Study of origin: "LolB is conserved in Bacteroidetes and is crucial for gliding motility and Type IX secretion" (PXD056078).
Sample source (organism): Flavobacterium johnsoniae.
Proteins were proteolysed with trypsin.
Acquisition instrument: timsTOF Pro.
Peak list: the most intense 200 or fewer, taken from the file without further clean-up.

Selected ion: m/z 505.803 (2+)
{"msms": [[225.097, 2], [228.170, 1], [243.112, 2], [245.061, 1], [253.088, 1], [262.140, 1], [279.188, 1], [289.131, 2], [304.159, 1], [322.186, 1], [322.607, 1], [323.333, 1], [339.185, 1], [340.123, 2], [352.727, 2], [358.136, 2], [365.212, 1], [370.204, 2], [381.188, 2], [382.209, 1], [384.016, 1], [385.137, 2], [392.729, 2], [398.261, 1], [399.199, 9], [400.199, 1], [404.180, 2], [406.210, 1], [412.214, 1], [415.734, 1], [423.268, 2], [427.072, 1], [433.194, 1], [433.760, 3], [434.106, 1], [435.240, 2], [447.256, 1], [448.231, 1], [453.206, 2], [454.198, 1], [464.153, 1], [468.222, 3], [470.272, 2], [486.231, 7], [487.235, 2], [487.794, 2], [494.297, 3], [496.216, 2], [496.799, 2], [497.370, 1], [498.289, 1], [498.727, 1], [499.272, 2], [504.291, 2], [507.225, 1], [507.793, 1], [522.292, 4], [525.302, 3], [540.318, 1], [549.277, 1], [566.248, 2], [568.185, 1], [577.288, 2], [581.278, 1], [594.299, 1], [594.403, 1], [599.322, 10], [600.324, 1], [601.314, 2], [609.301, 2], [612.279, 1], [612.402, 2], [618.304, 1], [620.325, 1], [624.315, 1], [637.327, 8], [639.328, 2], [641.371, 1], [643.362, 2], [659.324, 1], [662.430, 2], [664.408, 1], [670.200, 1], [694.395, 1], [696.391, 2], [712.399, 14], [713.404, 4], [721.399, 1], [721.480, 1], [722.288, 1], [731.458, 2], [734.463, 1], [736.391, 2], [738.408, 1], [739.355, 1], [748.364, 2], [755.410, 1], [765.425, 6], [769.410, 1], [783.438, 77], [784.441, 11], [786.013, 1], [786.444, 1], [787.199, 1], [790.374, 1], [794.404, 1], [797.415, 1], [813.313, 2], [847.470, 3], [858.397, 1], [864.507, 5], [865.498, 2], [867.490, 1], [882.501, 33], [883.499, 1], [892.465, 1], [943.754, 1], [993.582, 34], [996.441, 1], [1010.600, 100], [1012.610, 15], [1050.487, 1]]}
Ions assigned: 262.140 y2+, 399.199 y3+, 486.231 y4+, 599.322 y5+, 712.399 y6+, 783.438 y7+, 882.501 y8+, 228.170 b2+, 612.402 b6+, 864.507 b8+, 381.188 y3-H2O+, 468.222 y4-H2O+, 694.395 y6-H2O+, 765.425 y7-H2O+, 594.403 b6-H2O+, 731.458 b7-H2O+, 847.470 b8-NH3+, 496.799 precursor-H2O++, 1010.600 precursor+, 225.097 SH internal, 340.123 SHD internal, 453.206 LSHD internal, 400.199 y3+ isotope, 487.235 y4+ isotope, 600.324 y5+ isotope, 713.404 y6+ isotope, 784.441 y7+ isotope, 883.499 y8+ isotope
Likeliest peptide: KVALLSHDK
ID confidence: 99%
Alternatives: n/a
PTMs: none
Molecular formula: C45H79N13O13
Precursor neutral mass: 1009.591 Da
Residues the ladder does not order: none